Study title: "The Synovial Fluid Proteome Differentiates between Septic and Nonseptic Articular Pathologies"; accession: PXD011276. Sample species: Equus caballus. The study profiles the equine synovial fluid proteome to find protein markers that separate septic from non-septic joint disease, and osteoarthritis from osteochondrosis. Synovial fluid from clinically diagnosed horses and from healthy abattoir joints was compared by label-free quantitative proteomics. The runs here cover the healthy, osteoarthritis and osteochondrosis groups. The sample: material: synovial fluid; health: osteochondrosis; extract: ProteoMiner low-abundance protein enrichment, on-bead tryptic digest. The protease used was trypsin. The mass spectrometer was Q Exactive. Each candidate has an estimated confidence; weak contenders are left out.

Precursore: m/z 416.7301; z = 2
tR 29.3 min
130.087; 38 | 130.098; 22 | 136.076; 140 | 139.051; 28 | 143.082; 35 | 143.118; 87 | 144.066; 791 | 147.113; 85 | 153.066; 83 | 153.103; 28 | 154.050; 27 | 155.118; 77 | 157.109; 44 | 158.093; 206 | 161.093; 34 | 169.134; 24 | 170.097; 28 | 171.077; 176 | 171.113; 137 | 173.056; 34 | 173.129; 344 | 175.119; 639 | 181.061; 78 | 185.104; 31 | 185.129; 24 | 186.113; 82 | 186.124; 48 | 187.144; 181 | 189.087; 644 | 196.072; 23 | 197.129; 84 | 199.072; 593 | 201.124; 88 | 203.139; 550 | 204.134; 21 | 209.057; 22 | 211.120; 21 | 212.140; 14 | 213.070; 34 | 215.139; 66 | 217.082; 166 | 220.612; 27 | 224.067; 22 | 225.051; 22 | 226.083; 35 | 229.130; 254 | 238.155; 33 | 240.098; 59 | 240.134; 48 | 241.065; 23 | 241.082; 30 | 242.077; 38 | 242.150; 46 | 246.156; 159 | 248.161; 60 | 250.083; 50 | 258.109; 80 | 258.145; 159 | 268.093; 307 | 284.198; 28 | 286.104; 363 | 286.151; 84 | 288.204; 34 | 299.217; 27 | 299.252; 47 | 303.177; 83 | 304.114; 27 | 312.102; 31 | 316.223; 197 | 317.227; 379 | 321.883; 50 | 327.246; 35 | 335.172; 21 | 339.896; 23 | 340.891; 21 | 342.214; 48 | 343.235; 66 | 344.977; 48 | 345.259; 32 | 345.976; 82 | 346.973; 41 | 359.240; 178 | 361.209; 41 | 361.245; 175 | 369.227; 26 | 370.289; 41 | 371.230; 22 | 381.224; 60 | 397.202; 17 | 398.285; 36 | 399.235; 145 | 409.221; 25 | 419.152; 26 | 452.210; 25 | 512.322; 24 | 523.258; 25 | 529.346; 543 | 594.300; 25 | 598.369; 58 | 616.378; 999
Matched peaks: 175.119 y1 +R; 246.156 y2 +A; 359.240 y3 +L; 529.346 y5 +LG; 616.378 y6 +S; 217.082 b2 +DT; 304.114 b3 +S; 157.109 y1-H2O; 158.093 y1-NH3; 229.130 y2-NH3; 342.214 y3-NH3; 399.235 y4-NH3; 512.322 y5-NH3; 598.369 y6-H2O; 199.072 b2-H2O; 286.104 b3-H2O; 189.087 a2; 143.118 internal LG-CO; 171.113 internal LG; 173.129 internal SL-CO; 185.129 internal LA; 201.124 internal SL; 240.134 internal SLG-H2O; 242.150 internal GLA; 258.145 internal SLG; 284.198 internal LGL; 371.230 internal SLGL
Peptide call: DTSLGLAR, near certain
Molecular formula: C34H61N11O13
Monoisotopic mass: 831.4450 Da
Error: +0.7 ppm
Intensity explained: 52%
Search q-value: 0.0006
From protein: Complement C3 (C3, F7BTW7)
Precursor neutral mass: 831.446 Da